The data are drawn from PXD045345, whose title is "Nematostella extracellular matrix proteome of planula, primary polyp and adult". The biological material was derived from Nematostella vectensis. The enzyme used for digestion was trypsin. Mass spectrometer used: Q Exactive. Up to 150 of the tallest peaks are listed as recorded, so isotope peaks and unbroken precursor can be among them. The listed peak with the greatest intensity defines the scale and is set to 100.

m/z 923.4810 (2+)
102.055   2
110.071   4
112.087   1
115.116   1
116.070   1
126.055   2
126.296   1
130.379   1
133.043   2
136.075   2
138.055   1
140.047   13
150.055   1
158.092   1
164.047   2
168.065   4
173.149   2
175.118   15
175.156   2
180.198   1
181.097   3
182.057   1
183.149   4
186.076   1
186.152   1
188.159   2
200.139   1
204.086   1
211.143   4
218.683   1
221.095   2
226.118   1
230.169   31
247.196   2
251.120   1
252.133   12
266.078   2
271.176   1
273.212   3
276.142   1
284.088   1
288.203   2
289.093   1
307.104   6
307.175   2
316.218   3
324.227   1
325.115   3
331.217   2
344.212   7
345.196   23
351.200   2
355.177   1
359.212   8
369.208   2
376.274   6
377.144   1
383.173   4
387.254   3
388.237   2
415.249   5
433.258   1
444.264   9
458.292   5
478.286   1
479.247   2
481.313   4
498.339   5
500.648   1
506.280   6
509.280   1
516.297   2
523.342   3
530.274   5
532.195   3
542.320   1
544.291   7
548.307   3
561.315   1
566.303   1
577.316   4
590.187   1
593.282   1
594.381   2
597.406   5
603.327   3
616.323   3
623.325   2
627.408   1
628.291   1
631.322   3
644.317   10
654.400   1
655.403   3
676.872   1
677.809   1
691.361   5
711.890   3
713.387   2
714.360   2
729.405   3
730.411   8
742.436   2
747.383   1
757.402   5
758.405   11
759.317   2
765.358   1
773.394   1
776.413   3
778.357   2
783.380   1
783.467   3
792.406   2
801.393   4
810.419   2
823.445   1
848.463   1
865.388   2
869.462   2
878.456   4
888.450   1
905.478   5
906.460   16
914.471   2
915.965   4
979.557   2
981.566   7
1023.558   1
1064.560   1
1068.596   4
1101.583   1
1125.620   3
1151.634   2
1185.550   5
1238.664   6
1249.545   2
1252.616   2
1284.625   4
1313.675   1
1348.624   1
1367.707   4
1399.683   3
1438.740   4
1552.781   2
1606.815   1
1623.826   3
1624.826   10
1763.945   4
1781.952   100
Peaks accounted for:
mz,ion
230.169,tag ion
175.118,y1
981.566,y9
344.212,b1
544.291,b3
1238.664,y12-CH4SO
597.406,y5
1185.550,b10-CH4SO
498.339,y4
415.249,b2
1284.625,b11-CH4SO
481.313,y4-NH3
1068.596,y10
1367.707,y13-CH4SO
1438.740,y14-CH4SO
801.393,b6-CH4SO
387.254,a2
603.327,a4
316.218,a1
783.467,y7
631.322,b4
1151.634,y11-CH4SO
914.471,p-H2O²⁺
516.297,a3
714.360,b5-CH4SO
865.388,b6
778.357,b5
288.203,y2
102.055,imm E
1249.545,b10
158.092,y1-NH3
271.176,y2-NH3
1348.624,b11
112.087,imm R-NH3
Interpretation: (+229.16)-NAESM(+15.99)SPTGEVPLLR (confidence 90%)
PTMs: a TMT 6/10/11-plex tag on the N-terminus and oxidation on M5
Monoisotopic mass: 1844.9505 Da
Precursor error: -1.7 ppm
Bond coverage: 11 of 14
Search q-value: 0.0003
Source protein: Metaxin 2 (NEMVEDRAFT_v1g126254, A7SPN8)
Residues: 50-64
Taxon: Nematostella vectensis
Precursor neutral mass: 1844.947 Da